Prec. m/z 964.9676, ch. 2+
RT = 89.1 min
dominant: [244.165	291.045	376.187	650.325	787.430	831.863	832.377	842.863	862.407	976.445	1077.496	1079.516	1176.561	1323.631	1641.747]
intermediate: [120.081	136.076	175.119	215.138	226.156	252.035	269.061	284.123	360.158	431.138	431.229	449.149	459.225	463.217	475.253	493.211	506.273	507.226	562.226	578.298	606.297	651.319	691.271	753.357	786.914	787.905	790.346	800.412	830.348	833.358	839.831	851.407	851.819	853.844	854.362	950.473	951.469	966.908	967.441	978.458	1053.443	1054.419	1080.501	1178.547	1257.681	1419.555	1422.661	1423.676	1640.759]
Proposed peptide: FDLMVFVTNPDGSPAYR, almost certain
PTMs: none
Elemental formula: C88H129N21O26S
Monoisotopic mass: 1927.9138 Da
Mass error: +3.5 ppm
Matched intensity: 50%
Backbone bonds with an ion: 10 of 16
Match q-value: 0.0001
Protein's organism: Homo sapiens
Peak annotations: 175.119: y1, 506.273: y4, 650.325: y6, 862.407: y8, 976.445: y9, 1077.496: y10, 1176.561: y11, 1323.631: y12, 376.187: b3, 507.226: b4, 606.297: b5, 753.357: b6, 1423.676: b13, 578.298: a5, 360.158: internal-DLM, 459.225: internal-DLMV, 120.081: immonium F, 136.076: immonium Y

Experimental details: The sample was obtained from Homo sapiens. Global proteomics of tracheal aspirate and plasma from intubated extremely premature infants with lung injury, to find the composition and origin of lung fluid proteins and candidate biomarkers of later respiratory outcome. This deposit contains tracheal aspirate and plasma runs from different infants. The proteins had been digested by trypsin. Instrument: Q Exactive, HCD.